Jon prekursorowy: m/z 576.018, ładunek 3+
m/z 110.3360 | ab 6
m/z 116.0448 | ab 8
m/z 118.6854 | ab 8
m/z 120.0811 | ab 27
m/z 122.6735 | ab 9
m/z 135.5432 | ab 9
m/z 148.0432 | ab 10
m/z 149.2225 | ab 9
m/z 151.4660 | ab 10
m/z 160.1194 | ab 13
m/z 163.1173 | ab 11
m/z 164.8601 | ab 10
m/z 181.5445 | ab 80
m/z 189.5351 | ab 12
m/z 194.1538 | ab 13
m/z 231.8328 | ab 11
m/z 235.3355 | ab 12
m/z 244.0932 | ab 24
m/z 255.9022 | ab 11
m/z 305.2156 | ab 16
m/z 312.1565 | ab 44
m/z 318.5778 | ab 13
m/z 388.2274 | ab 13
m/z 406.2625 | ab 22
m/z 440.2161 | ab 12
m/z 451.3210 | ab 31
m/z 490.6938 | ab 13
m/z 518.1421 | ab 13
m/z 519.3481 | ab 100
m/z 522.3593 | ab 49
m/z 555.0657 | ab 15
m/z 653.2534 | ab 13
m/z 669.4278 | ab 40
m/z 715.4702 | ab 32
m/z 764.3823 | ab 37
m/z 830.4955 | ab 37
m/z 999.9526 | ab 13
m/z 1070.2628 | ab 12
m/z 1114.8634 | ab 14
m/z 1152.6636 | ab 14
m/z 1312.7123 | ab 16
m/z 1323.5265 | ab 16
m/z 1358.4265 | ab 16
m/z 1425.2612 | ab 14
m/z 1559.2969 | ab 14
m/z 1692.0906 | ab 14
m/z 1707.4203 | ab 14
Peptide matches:
1. (+304.21)-TLPVDQVFAK(+304.21): confident, 99%
Elemental formula: C68[13C]14H134N14[15N]4O21
Intensity explained: 43%
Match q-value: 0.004
Species: Mus musculus
Fragment matches: imm(F) 120.0811, whole tag 305.2156, internal PVD 312.1565, b1 406.2625, internal PVDQ 440.2161, y1 451.3210, b2 519.3481, y2 522.3593, y3 669.4278, b4 715.4702, b5 830.4955

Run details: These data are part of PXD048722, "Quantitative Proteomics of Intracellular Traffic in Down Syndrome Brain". The material is from Mus musculus. The sample: strain: Ts65Dn x B6C3F1 offspring; material: cerebral cortex synaptic fraction; extract: Triton-insoluble synaptic fraction. The digesting enzyme was trypsin. Measured on Orbitrap Fusion.